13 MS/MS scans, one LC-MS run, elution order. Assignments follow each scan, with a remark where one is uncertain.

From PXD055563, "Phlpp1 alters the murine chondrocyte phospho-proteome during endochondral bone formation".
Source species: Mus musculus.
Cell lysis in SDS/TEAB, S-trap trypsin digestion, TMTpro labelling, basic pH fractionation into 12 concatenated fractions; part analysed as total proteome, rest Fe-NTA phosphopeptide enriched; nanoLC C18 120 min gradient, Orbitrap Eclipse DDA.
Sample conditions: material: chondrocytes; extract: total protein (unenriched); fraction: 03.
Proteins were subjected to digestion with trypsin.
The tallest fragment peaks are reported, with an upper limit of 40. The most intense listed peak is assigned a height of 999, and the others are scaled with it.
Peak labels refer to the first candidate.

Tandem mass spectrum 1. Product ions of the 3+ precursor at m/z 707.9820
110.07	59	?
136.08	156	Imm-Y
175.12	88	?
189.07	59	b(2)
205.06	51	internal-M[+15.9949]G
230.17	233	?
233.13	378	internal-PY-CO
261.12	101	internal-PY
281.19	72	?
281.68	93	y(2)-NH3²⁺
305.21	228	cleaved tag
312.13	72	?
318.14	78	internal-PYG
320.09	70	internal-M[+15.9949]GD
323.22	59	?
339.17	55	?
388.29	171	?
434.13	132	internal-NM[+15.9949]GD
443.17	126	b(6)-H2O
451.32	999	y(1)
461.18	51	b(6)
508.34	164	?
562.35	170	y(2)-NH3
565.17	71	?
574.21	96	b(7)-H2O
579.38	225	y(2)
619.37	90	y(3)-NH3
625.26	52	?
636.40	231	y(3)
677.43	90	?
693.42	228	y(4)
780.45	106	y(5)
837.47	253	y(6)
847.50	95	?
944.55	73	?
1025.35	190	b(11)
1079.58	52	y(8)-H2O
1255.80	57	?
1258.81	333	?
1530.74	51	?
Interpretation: MGGGGTMNM[+15.9949]GDPYGSGGQK[+304.2071] [0.90]
Elemental formula: C79[13C]7H137N23[15N]2O31S3
Monoisotopic mass: 2120.9250 Da
Organism: Mus musculus
Observed mass: 2120.924 Da

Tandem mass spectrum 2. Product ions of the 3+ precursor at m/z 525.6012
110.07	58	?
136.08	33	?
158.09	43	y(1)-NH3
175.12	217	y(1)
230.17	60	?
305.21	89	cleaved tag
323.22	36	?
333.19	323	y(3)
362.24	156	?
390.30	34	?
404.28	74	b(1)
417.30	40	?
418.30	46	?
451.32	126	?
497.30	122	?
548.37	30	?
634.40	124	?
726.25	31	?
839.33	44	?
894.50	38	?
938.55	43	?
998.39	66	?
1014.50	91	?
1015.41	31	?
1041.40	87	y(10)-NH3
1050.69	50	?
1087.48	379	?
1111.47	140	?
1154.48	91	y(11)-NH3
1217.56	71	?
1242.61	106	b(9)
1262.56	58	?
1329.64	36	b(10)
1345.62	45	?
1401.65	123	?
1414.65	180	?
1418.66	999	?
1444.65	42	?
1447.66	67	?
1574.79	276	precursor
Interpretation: [+304.2071]-VIGSGC[+57.0215]NLDSAR plus a sodium ion in place of a proton (+21.982 Da), site not determined [0.40]
Observed mass: 1573.782 Da

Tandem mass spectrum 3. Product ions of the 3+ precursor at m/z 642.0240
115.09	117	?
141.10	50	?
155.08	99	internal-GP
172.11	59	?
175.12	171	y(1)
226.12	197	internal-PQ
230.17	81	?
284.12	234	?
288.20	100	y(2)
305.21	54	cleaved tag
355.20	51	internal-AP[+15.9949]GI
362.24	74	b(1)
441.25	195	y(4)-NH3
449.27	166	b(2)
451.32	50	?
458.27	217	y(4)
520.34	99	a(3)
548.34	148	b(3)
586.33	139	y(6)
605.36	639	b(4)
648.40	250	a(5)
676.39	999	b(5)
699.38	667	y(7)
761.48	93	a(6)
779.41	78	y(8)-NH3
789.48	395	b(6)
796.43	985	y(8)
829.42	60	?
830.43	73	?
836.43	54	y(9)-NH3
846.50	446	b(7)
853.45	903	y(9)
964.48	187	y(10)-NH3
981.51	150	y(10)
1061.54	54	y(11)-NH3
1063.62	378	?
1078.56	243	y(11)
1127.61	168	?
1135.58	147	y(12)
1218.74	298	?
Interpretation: [+304.2071]-GSVGALGPQGPP[+15.9949]GAP[+15.9949]GIR [0.75]
Observed mass: 1923.050 Da

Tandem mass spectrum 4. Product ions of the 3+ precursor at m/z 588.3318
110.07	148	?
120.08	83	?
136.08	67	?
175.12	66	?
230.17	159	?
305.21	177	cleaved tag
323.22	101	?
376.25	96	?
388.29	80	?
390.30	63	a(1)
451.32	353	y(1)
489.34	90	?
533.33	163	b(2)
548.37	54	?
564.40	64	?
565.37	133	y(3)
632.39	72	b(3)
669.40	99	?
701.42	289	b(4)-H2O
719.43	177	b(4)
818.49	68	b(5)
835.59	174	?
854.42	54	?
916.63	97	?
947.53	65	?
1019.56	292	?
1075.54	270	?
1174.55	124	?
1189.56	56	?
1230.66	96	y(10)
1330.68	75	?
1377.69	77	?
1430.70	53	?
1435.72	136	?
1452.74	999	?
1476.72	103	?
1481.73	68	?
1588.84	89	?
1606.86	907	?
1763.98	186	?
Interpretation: [+304.2071]-IDVSVEAASGGK[+304.2071] with a sodium ion in place of a proton (+21.982 Da) (unlocalised) [0.90]
Organism: Mus musculus
Observed mass: 1761.974 Da

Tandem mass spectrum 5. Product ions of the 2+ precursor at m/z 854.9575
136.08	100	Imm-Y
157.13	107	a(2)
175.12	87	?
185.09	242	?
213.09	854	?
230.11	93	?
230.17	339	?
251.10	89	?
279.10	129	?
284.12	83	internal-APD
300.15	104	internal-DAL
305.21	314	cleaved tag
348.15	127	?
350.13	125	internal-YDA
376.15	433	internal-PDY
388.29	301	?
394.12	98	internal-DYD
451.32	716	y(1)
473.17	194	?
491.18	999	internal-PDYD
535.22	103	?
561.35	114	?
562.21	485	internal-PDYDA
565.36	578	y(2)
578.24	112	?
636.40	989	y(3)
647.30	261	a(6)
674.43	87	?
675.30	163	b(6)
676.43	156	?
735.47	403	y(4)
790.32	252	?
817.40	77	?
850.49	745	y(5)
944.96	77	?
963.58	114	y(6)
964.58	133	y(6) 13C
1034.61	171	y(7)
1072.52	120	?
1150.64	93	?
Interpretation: LAPDYDALDVANK[+304.2071] [0.99]
Elemental formula: C70[13C]7H122N16[15N]2O25
Monoisotopic mass: 1707.9004 Da
Organism: Mus musculus
Observed mass: 1707.900 Da

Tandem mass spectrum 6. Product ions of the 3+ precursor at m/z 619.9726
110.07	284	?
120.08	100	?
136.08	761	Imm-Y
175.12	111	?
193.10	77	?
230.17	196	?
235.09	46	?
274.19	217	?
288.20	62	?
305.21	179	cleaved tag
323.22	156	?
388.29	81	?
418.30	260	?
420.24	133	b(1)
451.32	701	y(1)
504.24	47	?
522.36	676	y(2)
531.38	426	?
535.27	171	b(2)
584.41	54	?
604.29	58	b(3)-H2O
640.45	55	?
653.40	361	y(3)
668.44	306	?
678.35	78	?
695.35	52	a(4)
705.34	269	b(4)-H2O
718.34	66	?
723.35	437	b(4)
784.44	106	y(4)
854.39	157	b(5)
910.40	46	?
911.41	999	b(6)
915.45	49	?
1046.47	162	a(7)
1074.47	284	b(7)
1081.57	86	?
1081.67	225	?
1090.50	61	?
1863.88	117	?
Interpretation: [+304.2071]-DN[+0.9840]STMGYMMAK[+304.2071] [0.99]
Elemental formula: C66[13C]14H130N14[15N]4O25S3
Monoisotopic mass: 1856.8968 Da
Organism: Mus musculus
Observed mass: 1856.896 Da

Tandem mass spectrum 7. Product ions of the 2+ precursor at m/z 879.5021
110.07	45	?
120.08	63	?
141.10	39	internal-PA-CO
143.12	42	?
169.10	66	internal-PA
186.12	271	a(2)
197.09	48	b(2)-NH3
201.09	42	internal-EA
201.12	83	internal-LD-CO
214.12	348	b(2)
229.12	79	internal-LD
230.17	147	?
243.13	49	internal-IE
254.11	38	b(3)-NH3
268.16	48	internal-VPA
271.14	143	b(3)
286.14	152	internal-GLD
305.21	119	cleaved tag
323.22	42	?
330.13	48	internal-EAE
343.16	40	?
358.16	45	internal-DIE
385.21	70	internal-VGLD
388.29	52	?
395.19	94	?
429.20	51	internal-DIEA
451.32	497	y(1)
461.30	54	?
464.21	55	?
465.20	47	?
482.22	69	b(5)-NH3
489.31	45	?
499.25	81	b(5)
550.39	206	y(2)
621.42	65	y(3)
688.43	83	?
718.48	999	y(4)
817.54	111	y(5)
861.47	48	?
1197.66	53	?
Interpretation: NVGLDIEAEVPAVK[+304.2071] [0.99]
Elemental formula: C72[13C]7H133N17[15N]2O25
Monoisotopic mass: 1756.9896 Da
Observed mass: 1756.990 Da

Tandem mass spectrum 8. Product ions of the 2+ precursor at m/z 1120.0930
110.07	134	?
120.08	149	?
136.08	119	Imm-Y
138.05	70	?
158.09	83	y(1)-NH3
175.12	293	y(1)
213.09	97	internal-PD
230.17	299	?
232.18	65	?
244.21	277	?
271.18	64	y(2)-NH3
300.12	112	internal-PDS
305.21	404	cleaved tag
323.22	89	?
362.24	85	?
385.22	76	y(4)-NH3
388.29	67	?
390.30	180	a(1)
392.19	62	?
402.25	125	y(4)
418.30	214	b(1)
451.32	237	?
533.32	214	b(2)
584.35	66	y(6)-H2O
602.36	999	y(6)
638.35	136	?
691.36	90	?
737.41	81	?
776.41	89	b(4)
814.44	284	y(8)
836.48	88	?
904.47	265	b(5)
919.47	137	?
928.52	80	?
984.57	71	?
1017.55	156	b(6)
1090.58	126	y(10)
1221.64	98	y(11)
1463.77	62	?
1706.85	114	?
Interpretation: [+304.2071]-IDENQLMYLPDSIGGLR via the M+1 peak [0.99]
Elemental formula: C92[13C]7H161N23[15N]2O31S
Monoisotopic mass: 2237.1687 Da
Organism: Mus musculus
Observed mass: 2238.171 Da (M+1 peak)

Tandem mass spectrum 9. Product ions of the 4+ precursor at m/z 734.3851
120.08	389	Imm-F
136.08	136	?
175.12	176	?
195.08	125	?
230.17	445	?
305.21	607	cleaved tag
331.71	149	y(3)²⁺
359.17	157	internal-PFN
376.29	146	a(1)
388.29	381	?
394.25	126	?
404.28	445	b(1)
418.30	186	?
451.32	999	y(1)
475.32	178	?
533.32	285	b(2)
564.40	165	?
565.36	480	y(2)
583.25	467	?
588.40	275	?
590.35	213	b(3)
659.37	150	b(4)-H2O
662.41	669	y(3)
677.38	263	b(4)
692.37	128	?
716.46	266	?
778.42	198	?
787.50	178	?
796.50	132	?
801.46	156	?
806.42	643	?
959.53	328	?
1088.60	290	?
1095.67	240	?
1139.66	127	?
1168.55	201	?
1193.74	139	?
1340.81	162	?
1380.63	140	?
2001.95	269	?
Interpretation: [+304.2071]-VEGSEPTTPFNLFIGNLNPNK[+304.2071] + a calcium ion in place of two protons (+37.947 Da) (site open) [0.40]
Observed mass: 2933.511 Da

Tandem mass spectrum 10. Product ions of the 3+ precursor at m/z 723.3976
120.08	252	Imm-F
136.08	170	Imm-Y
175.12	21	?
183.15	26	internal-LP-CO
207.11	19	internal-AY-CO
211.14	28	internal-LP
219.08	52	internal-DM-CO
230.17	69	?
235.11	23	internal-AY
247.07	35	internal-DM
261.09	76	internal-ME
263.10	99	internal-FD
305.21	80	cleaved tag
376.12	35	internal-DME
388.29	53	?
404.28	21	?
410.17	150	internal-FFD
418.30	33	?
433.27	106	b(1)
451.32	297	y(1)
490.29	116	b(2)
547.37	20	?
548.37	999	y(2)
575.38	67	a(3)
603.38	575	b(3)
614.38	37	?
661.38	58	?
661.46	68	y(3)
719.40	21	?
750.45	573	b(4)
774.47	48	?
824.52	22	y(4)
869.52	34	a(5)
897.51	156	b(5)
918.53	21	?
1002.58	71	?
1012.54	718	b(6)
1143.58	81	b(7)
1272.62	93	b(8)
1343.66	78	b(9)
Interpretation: [+304.2071]-QGLFFDMEAYLPK[+304.2071] via the M+1 peak [0.99]
Elemental formula: C90[13C]14H157N17[15N]4O26S
Monoisotopic mass: 2166.1680 Da
Organism: Mus musculus
Observed mass: 2167.171 Da (M+1 peak)

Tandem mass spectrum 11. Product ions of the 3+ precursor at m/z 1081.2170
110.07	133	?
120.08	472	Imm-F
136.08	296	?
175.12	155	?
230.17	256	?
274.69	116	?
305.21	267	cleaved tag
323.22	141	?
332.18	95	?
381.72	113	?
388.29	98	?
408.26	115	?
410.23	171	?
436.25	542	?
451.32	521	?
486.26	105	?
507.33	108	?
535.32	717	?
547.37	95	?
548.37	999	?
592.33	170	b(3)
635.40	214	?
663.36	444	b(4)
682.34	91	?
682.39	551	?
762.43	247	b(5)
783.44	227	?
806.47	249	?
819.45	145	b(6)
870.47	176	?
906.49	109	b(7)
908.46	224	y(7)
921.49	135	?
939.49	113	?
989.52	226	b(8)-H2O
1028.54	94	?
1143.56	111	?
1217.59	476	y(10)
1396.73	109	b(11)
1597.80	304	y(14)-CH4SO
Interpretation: [+304.2071]-GTEAVGSTFLEAIPM[+15.9949]SLPPDVEFNRPF [0.80]; [+304.2071]-GTEAVGSTFLEAIP[+15.9949]MSLPPDVEFNRPF [0.10]
Organism: Bos taurus
Observed mass: 3240.629 Da

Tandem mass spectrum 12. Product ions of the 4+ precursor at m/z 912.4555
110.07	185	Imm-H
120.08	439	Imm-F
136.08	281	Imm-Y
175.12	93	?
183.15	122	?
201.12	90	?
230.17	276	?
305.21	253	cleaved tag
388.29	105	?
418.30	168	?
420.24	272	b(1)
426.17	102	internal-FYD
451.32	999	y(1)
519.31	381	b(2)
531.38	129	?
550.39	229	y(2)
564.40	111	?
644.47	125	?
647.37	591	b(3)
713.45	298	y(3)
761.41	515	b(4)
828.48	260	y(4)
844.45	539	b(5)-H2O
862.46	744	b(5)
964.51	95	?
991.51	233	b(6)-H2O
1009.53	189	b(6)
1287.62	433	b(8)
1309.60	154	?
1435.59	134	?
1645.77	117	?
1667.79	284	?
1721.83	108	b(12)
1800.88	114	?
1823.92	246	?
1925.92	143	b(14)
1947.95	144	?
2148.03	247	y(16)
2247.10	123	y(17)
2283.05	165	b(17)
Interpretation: [+304.2071]-DVQNTFYDIVAEFGPMEHTQAVDYVK[+304.2071], carrying a sodium ion in place of a proton (+21.982 Da) at an undetermined site [0.90]
Organism: Mus musculus
Observed mass: 3645.793 Da

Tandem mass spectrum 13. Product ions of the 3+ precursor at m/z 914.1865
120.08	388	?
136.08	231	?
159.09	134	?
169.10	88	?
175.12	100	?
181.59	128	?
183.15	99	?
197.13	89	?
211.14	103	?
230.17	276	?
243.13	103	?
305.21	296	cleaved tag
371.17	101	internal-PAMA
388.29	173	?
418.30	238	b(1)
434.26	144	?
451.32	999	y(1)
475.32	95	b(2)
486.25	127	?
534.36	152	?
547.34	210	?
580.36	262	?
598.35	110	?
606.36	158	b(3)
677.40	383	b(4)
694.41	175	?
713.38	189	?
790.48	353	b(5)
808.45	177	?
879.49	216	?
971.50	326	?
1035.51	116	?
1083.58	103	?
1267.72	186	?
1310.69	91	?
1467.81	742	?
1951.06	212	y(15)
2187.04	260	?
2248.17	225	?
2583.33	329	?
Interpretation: [+304.2071]-IGMAIPAMAIPPVIMNTLEK[+304.2071], carrying a sodium ion in place of a proton (+21.982 Da) at an undetermined site [0.40]
Observed mass: 2739.538 Da